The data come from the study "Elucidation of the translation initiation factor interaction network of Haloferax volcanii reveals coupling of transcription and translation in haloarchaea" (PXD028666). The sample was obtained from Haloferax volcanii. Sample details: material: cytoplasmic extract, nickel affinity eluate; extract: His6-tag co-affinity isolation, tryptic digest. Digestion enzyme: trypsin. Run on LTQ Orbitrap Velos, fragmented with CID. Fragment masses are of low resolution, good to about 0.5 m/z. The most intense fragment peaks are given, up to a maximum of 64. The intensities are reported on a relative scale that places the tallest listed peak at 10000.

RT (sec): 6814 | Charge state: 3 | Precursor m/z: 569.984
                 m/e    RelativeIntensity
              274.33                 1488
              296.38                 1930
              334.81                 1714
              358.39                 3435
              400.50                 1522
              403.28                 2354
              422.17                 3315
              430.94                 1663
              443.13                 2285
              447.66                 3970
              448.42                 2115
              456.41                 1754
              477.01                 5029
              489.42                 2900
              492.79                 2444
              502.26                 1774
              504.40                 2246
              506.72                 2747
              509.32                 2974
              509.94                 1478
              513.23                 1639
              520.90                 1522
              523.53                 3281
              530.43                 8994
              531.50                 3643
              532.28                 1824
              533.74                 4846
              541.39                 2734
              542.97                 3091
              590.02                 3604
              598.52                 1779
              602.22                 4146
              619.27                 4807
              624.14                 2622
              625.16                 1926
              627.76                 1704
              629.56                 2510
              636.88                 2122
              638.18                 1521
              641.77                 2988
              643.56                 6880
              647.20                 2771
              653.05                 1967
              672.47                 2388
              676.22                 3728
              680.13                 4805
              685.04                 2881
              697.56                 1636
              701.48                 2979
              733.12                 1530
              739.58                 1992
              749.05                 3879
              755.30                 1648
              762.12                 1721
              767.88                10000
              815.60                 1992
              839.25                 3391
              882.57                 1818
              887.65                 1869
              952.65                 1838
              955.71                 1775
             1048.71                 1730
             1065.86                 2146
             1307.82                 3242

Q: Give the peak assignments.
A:
* 274.33 = y2+ +VR
* 530.43 = y4+ +QQ
* 643.56 = y5+ +L
* 443.13 = y7++ +QL
* 506.72 = y8++ +Q
* 952.65 = b8+
* 477.01 = b8++
* 533.74 = b9++ +L
* 590.02 = b10++ +L
* 767.88 = b13++ +QQV
* 513.23 = y4-NH3+
* 531.50 = y4+ isotope

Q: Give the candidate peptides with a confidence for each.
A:
1) [Gln->pyro-Glu]-QVKEEVQQLLQQVR (99%)

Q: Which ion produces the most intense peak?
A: Ion: b13++. m/z: 767.88. Corresponds to the first 13 residues (QVKEEVQQLLQQV), charge 2+.

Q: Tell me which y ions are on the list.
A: y2, y4, y5, y7 and y8.